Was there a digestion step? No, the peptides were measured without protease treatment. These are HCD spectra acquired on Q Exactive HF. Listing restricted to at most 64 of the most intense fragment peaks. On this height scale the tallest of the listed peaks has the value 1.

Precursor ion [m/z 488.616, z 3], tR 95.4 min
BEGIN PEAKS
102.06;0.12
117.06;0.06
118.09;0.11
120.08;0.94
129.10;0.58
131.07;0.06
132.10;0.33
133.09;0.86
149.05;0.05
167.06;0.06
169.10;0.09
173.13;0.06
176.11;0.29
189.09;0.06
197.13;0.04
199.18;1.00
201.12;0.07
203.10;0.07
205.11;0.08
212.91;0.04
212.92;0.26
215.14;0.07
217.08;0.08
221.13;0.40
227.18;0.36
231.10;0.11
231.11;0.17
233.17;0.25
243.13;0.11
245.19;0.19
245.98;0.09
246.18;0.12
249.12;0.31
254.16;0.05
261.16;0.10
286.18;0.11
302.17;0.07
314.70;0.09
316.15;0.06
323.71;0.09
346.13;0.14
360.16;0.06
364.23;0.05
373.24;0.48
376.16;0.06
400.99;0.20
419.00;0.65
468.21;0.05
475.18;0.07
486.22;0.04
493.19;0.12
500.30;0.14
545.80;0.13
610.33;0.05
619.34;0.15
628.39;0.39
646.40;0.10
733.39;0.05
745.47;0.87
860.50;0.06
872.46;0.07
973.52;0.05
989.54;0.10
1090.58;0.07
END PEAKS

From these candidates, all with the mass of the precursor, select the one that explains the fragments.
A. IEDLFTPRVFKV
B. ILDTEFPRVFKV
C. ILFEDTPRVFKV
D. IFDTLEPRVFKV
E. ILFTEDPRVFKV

E, sequence ILFTEDPRVFKV. Looking at matched b and y ions, we get 6 for A, 7 for B, 9 for C, 6 for D and 11 for E.

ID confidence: very strong, 99%
Peak assignments: 102.06 (immonium E) | 118.09 (y1) | 120.08 (immonium F) | 197.13 (y3++) | 199.18 (a2) | 227.18 (b2) | 246.18 (y2) | 346.13 (int TED) | 373.24 (y6++) | 493.19 (int FTED) | 500.30 (int PRVF) | 545.80 (y9++) | 610.33 (y10-H2O++) | 619.34 (y10++) | 628.39 (int PRVFK) | 745.47 (y6) | 860.50 (y7) | 989.54 (y8) | 1090.58 (y9)